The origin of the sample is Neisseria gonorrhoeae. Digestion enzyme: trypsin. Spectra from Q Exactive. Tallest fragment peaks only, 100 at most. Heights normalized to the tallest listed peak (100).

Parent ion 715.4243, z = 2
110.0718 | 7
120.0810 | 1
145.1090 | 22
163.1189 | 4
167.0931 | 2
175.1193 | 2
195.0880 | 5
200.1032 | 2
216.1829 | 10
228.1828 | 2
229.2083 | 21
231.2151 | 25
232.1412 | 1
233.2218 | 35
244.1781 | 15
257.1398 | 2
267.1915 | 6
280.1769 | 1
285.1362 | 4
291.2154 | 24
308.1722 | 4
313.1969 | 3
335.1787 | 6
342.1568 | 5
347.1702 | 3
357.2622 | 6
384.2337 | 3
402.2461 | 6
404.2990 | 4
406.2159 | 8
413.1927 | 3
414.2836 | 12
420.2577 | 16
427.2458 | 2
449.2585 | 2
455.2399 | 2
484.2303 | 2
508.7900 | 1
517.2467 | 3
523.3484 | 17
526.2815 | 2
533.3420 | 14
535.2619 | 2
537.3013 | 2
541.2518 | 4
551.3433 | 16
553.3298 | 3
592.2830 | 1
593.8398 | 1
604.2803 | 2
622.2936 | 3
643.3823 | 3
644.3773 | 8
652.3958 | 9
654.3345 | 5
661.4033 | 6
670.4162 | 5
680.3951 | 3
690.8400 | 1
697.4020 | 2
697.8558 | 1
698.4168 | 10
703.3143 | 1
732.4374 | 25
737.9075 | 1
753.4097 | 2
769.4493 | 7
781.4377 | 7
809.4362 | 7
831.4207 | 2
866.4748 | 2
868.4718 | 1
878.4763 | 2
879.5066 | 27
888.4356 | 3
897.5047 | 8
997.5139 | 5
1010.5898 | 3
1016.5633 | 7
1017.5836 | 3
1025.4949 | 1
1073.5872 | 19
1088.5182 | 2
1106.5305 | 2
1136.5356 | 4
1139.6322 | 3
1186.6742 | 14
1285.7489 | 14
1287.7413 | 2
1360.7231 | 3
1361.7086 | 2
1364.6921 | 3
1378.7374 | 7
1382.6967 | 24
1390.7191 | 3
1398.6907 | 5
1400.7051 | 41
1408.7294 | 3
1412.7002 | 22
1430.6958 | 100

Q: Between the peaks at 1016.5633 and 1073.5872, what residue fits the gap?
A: The peaks are 57.0239 apart, matching glycine (G) with residue mass 57.0215.

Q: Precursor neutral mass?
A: 1428.834 Da, the result of (m/z minus 1.00728) times 2.

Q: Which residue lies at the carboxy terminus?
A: Lysine, symbol K.

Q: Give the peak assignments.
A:
ion	m/z
y1 +K(+144.10)	291.2154
y2 +E	420.2577
y3 +I	533.3420
y4 +Q	661.4033
y5 +A	732.4374
y6 +F	879.5066
y7 +H	1016.5633
y7 2+	508.7900
y8 +G	1073.5872
y8 2+	537.3013
y9 +I	1186.6742
y9 2+	593.8398
b1 +(+144.10)-V	244.1781
b2 +I	357.2622
b3 +G	414.2836
b4 +H	551.3433
b5 +F	698.4168
b6 +A	769.4493
b7 +Q	897.5047
b7 2+	449.2585
b8 +I	1010.5898
b9 +E	1139.6322
y2-H2O	402.2461
y4-NH3	644.3773
b5-H2O	680.3951
a1	216.1829
a4	523.3484
a5	670.4162
int(IGH)	308.1722
int(GHF)	342.1568
int(FAQ)	347.1702
int(GHFA)	413.1927
int(IGHF)	455.2399
int(HFAQ)	484.2303
H immonium	110.0718
F immonium	120.0810
whole tag	145.1090

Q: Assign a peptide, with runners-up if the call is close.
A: (+144.10)-VIGHFAQIEK(+144.10)
Confidence: very strong
Other possibilities: -